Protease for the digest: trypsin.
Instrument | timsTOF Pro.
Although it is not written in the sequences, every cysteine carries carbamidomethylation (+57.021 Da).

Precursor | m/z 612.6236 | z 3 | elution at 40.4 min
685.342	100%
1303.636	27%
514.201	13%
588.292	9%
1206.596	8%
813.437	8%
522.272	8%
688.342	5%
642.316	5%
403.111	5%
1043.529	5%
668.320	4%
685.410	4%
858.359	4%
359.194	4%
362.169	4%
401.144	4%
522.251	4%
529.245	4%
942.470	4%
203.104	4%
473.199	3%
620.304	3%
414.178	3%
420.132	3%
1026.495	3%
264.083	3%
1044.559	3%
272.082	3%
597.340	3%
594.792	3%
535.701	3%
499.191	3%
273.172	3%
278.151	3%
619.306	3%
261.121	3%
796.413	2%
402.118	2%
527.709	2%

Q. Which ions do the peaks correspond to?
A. 588.29 y5+; 685.34 y6+; 813.44 y7+; 942.47 y8+; 1043.53 y9+; 522.27 y9++; 1206.60 y10+; 1303.64 y11+; 420.13 b3+; 668.32 y6-NH3+; 796.41 y7-NH3+; 1026.50 y9-NH3+; 594.79 y10-H2O++; 403.11 b3-NH3+; 261.12 int. PY; 359.19 int. TEK; 362.17 int. PYT; 414.18 int. PGVC; 522.25 int. YTEK; 619.31 int. PYTEK

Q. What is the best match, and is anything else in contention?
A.
#1 QCMLPYTEKPGVCPR, 99%

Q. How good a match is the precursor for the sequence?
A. Error in ppm: -2.1 (calculated m/z 612.6249).

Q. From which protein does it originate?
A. WAP domain-containing protein (A0A8C2EGG4, Cyprinus carpio), residues 213 to 227; number of other genes with the same peptide: 3.

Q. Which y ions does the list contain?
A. y5, y6, y7, y8, y9, y10 and y11.

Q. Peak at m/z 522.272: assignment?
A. The ion observed at m/z 522.272 is y9++. It represents the last 9 residues (TEKPGVCPR), charge 2+.